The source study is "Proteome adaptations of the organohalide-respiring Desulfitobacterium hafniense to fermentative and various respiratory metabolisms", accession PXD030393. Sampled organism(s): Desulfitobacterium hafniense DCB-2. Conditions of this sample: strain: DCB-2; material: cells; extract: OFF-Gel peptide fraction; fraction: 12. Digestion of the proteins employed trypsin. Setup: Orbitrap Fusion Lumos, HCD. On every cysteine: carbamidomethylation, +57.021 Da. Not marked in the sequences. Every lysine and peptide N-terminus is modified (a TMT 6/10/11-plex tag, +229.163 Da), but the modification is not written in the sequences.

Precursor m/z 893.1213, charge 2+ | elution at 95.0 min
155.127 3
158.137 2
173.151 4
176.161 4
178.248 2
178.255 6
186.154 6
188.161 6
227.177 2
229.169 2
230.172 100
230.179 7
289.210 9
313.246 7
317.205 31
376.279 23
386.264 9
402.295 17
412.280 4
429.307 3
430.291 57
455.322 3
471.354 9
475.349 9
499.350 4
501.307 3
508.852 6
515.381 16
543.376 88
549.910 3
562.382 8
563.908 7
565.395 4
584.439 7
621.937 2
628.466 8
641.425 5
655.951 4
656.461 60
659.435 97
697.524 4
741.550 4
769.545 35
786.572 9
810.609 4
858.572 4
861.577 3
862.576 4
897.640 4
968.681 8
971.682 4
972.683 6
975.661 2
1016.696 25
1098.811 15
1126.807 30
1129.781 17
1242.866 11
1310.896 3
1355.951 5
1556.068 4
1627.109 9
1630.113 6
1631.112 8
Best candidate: SLLILKPSVK - 99%
Monoisotopic mass: 1784.2108 Da
Error: +9.7 ppm
Matched intensity: 83%
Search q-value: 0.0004
Observed mass: 1784.228 Da
Residues the ladder does not order: none
Assignments:
155.127 3 n/a
158.137 2 n/a
173.151 4 n/a
176.161 4 n/a
178.248 2 n/a
178.255 6 n/a
186.154 6 n/a
188.161 6 n/a
227.177 2 internal LL
229.169 2 n/a
230.172 100 intact tag
230.179 7 n/a
289.210 9 a1
313.246 7 n/a
317.205 31 b1
376.279 23 y1
386.264 9 n/a
402.295 17 a2
412.280 4 b2-H2O
429.307 3 n/a
430.291 57 b2
455.322 3 internal KP
471.354 9 internal LK
475.349 9 y2
499.350 4 n/a
501.307 3 n/a
508.852 6 y5(2+)
515.381 16 a3
543.376 88 b3
549.910 3 n/a
562.382 8 y3
563.908 7 b6(2+)
565.395 4 y6(2+)
584.439 7 internal ILK
621.937 2 y7(2+)
628.466 8 a4
641.425 5 y4-H2O
655.951 4 b8(2+)
656.461 60 b4
659.435 97 y4
697.524 4 internal LILK
741.550 4 a5
769.545 35 b5
786.572 9 n/a
810.609 4 n/a
858.572 4 n/a
861.577 3 n/a
862.576 4 n/a
897.640 4 n/a
968.681 8 n/a
971.682 4 n/a
972.683 6 n/a
975.661 2 n/a
1016.696 25 y5
1098.811 15 a6
1126.807 30 b6
1129.781 17 y6
1242.866 11 y7
1310.896 3 b8
1355.951 5 y8
1556.068 4 n/a
1627.109 9 n/a
1630.113 6 n/a
1631.112 8 n/a